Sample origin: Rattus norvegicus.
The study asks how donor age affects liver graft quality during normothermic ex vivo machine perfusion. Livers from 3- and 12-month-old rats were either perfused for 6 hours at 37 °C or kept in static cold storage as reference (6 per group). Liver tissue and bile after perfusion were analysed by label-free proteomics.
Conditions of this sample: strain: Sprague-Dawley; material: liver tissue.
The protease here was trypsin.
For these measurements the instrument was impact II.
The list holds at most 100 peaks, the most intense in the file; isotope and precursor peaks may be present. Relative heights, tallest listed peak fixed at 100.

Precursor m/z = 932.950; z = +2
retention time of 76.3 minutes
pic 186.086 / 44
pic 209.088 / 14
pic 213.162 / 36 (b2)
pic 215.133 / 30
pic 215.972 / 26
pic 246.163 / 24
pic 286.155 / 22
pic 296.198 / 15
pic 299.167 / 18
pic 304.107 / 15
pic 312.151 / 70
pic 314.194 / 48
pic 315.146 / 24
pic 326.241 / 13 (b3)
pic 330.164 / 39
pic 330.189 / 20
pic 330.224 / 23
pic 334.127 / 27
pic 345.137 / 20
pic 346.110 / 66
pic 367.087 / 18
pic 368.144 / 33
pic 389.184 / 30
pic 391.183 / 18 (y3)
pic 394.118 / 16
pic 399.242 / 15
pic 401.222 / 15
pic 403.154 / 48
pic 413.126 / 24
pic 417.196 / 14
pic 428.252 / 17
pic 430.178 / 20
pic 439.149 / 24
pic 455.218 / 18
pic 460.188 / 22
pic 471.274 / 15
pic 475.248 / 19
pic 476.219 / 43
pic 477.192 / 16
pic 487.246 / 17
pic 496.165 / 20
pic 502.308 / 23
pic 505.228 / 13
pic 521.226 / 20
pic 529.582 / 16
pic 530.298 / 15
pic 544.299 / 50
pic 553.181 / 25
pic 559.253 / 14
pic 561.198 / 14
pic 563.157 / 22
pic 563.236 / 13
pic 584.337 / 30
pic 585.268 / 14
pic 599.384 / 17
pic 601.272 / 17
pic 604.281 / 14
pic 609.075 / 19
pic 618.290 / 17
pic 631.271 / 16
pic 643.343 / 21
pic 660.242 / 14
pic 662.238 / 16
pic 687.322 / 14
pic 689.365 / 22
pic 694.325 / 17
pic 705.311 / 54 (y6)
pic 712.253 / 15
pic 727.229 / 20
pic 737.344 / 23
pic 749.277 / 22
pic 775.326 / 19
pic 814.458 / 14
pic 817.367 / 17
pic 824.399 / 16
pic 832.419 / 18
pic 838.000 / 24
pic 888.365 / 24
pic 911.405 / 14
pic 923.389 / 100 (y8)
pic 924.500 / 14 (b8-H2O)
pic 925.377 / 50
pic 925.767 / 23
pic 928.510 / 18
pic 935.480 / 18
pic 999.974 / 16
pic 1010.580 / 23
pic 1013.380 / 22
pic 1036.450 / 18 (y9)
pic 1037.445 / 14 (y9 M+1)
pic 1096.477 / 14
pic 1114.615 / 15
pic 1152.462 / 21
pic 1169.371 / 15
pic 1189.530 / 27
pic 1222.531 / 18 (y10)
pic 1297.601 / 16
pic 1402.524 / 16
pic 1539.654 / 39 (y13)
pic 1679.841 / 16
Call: VLITDTWISMGQEDEK
Match confidence: 70%
Lower-ranked matches: none
Neutral mass: 1863.885 Da